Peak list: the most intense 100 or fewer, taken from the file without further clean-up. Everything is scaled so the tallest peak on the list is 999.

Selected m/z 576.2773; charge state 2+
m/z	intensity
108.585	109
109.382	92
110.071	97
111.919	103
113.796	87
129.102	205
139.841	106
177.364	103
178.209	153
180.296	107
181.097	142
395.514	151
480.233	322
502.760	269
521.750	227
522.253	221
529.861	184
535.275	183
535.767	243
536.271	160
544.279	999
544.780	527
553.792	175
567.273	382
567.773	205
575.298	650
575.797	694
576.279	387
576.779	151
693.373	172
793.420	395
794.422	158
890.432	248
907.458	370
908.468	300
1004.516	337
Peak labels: 793.420 y6, 907.458 y7, 1004.516 y8, 502.760 y8^2, 129.102 y1-H2O, 890.432 y7-NH3, 181.097 b2-CH4SO, 544.279 precursor-CH4SO^2, 567.273 precursor-H2O^2, 576.279 precursor^2, 544.780 precursor-CH4SO^2 13C, 567.773 precursor-H2O^2 13C, 576.779 precursor^2 13C, 794.422 y6 13C, 908.468 y7 13C
Possible peptides:
1) M(ox)PNTERPYK (90%)
Elemental formula: C49H78N14O16S
Share of listed intensity explained: 54%
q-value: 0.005
From protein: Amino acid permease-associated region (Fjoh_1961, A5FII1)
Location: 410-418
Observed mass: 1150.540 Da
Order not fixed by the main ion series: T4-K9

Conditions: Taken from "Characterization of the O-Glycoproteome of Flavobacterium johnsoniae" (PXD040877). Source organism: Flavobacterium johnsoniae UW101. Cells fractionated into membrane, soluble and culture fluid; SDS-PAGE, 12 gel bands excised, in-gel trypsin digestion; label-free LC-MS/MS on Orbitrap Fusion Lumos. Sample details: strain: UW101; extract: SDS-PAGE gel bands, trypsin digest. The enzyme used for digestion was trypsin. The mass spectrometer was Orbitrap Fusion Lumos.